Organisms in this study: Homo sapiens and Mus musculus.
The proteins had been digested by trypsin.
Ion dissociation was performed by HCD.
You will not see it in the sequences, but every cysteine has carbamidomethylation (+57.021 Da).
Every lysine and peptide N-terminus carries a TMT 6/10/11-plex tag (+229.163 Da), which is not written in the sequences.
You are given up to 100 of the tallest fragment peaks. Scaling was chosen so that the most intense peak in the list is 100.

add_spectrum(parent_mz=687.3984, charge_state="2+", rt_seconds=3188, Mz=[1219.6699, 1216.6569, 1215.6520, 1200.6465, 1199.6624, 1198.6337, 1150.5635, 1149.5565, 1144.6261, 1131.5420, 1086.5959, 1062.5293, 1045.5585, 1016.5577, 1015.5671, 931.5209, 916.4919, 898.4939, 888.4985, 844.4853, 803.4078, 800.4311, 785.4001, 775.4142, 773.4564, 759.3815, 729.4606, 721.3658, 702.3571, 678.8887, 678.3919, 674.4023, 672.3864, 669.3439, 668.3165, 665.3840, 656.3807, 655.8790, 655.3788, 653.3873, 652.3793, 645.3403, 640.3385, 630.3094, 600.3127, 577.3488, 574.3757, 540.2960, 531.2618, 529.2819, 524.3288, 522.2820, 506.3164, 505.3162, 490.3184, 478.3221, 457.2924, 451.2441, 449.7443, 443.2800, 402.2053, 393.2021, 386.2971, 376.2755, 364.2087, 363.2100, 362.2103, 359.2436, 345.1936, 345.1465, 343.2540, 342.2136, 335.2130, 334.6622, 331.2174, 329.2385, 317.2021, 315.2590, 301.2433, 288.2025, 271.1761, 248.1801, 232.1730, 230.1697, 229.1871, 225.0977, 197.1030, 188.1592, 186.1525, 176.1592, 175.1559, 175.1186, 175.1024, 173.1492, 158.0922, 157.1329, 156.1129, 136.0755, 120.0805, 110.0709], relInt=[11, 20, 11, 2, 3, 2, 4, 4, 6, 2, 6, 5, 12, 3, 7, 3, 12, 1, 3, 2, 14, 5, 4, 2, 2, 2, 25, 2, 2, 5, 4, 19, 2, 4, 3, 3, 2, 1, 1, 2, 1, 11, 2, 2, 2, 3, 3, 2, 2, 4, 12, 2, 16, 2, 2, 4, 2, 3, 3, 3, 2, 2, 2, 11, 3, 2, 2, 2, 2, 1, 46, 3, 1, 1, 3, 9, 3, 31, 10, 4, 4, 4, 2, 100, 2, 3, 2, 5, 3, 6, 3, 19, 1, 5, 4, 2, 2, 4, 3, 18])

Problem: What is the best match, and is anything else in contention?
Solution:
#1 VNSDGTLVALR | 99%

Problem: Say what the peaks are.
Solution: 175.1186 = y1 | 288.2025 = y2 | 359.2436 = y3 | 729.4606 = y7 | 844.4853 = y8 | 931.5209 = y9 | 1045.5585 = y10 | 329.2385 = b1 | 443.2800 = b2 | 645.3403 = b4 | 702.3571 = b5 | 803.4078 = b6 | 916.4919 = b7 | 1015.5671 = b8 | 1086.5959 = b9 | 158.0922 = y1-NH3 | 271.1761 = y2-NH3 | 342.2136 = y3-NH3 | 785.4001 = b6-H2O | 301.2433 = a1 | 775.4142 = a6 | 888.4985 = a7 | 678.3919 = p-H2O^2+ | 678.8887 = p-NH3^2+ | 230.1697 = tag ion

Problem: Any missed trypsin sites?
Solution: No.

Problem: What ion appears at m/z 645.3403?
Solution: It is b4 at m/z 645.3403: the first 4 residues (VNSD), charge 1+.

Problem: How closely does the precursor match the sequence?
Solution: Theoretical m/z 687.4011; mass error -4.0 ppm.

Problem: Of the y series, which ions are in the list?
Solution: y1, y2, y3, y7, y8, y9 and y10.